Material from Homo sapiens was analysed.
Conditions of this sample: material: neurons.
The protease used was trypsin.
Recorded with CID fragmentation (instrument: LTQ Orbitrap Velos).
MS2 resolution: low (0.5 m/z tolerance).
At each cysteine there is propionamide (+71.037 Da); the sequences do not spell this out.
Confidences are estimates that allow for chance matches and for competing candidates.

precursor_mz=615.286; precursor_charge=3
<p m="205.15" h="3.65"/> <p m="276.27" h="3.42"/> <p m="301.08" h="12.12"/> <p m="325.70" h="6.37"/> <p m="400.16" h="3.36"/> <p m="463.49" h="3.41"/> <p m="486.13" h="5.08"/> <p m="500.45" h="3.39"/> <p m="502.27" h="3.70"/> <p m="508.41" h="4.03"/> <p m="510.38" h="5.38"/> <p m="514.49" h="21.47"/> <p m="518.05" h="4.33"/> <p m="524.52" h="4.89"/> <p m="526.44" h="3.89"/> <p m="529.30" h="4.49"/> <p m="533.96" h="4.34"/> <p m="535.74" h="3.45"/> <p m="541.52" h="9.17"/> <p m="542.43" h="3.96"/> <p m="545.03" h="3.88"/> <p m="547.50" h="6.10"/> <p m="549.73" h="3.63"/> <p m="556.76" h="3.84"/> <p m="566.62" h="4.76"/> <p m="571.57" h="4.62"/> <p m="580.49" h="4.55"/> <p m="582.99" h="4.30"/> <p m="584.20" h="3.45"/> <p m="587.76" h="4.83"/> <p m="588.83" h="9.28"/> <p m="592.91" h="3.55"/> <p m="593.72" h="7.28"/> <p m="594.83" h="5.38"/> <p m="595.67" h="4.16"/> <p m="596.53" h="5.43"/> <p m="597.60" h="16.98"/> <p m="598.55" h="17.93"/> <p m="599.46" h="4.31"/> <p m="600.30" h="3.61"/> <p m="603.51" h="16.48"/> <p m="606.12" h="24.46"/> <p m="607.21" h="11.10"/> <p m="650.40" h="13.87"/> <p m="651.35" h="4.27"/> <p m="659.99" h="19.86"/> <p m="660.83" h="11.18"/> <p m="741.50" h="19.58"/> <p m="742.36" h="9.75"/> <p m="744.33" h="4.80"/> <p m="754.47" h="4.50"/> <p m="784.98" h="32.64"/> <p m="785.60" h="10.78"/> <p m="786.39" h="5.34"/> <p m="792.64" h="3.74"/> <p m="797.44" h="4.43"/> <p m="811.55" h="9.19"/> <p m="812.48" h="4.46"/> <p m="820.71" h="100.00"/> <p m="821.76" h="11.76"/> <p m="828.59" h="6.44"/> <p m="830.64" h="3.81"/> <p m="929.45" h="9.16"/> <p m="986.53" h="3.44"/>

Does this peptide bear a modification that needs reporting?
No, nothing to report.

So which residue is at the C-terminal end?
Lysine [K].

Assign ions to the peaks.
650.40 is y6, 797.44 is y7, 659.99 is y13++, 741.50 is y14++, 784.98 is y15++, 205.15 is b2, 276.27 is b3, 597.60 is b12++, 811.55 is y16-H2O++, 588.83 is b12-H2O++, 820.71 is y16++ or b16++, 651.35 is y6 13C

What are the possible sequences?
GFASYGAHGAQFPDAYGK
Match confidence: 99%

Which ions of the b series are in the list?
b2, b3 and b12.

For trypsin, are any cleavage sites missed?
The peptide contains none.